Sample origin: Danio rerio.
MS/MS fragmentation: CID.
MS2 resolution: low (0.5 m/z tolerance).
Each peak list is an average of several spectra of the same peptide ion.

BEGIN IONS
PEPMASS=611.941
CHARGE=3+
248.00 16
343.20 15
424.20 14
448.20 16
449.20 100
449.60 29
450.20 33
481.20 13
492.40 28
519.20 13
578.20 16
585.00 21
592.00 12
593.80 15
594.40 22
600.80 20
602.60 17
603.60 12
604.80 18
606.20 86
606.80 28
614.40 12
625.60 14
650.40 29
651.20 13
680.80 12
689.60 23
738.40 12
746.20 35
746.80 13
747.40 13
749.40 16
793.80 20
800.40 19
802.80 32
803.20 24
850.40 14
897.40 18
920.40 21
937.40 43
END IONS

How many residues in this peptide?
Number of residues: 17.

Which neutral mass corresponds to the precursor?
Using (m/z − 1.00728) × 3, the mass is 1832.801 Da.

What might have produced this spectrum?
* NDLLEHGASPGGC[Carbamidomethyl]YDTK: 0.99

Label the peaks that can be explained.
248.00	y2+
343.20	b3+
449.20	y8++
606.20	prec-H2O+++
625.60	y12++
746.20	y14++
793.80	b15++ or y15-H2O++
800.40	y7+
802.80	y15++
850.40	b8+
897.40	y8+
937.40	b9+

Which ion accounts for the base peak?
m/z 449.20 represents y8++, namely the last 8 residues (PGGCYDTK), charge 2+.

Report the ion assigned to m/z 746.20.
The peak at m/z 746.20 is assigned to y14++, which represents the last 14 residues (LEHGASPGGCYDTK), charge 2+.

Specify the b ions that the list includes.
b3, b8 and b9.